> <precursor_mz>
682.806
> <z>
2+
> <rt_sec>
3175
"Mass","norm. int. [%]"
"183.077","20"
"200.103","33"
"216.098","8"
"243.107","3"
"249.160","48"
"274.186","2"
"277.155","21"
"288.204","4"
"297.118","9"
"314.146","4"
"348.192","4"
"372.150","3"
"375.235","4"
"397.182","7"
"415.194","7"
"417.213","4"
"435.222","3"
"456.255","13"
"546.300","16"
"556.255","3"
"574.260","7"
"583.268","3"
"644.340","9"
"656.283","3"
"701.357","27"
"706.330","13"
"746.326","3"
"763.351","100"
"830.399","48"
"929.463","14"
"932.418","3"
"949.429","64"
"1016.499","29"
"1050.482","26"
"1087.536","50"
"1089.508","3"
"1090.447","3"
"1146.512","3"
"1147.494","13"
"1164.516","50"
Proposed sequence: AQNTWGC[Carbamidomethyl]GNSLR with an M+1 precursor
Est. probability: 0.90
Elemental formula: C55H86N20O19S
Intensity explained: 57%
From protein: Prelamin-A/C (LMNA, P02545)
Protein's organism: Homo sapiens
Peak annotations: 288.20 -> y2 +LR, 375.24 -> y3 +S, 546.30 -> y5 +GN, 706.33 -> y6 +C[Carbamidomethyl], 763.35 -> y7 +G, 949.43 -> y8 +W, 1050.48 -> y9 +T, 1164.52 -> y10 +N, 200.10 -> b2 +AQ, 314.15 -> b3 +N, 415.19 -> b4 +T, 746.33 -> y7-NH3, 1146.51 -> y10-H2O, 1147.49 -> y10-NH3, 183.08 -> b2-NH3, 297.12 -> b3-NH3, 397.18 -> b4-H2O, 583.27 -> b5-H2O, 216.10 -> int NT, 243.11 -> int QN

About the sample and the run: The sample originates from Homo sapiens. Sample conditions: run type: fraction series; material: cell lysate tryptic digest; method: 2D SCX-RP UHPLC-MS/MS, long gradients; fraction: SCX 20 mM salt step. Protein cleavage by trypsin. Peptides were fragmented with HCD.